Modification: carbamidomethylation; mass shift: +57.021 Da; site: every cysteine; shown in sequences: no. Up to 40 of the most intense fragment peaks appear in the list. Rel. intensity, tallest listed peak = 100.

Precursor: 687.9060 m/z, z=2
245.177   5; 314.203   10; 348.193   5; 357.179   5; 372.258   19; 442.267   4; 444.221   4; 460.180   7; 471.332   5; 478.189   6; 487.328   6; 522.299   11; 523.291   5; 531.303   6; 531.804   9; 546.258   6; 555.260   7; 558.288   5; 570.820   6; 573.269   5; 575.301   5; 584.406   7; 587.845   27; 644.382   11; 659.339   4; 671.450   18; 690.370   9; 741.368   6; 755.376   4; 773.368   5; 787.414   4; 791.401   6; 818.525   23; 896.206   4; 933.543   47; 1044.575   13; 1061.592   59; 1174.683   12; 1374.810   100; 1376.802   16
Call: SLIQDFSIVKPK
Confidence: 99%
Other possibilities: -
Mods: none | Chemical formula: C64H107N15O18 | Theoretical neutral mass: 1373.7919 Da | Precursor mass error: +4.1 ppm | Source protein: 4-hydroxythreonine-4-phosphate dehydrogenase (SAMN05444388_111148, A0A1M5TIW6) | Protein positions: 194-205 | Observed mass: 1373.797 Da | Order taken from the database: K10-K12
Annotated peaks: 372.258 [y(3)], 471.332 [y(4)], 584.406 [y(5)], 671.450 [y(6)], 818.525 [y(7)], 933.543 [y(8)], 1061.592 [y(9)], 531.303 [y(9)++], 1174.683 [y(10)], 587.845 [y(10)++], 644.382 [y(11)++], 314.203 [b(3)], 442.267 [b(4)], 791.401 [b(7)], 1044.575 [y(9)-NH3], 522.299 [y(9)-H2O++], 773.368 [b(7)-H2O], 348.193 [int FSI], 357.179 [int IQD]

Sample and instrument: Sample species: Flavobacterium johnsoniae. Protein digestion was performed with trypsin. Instrument | timsTOF Pro.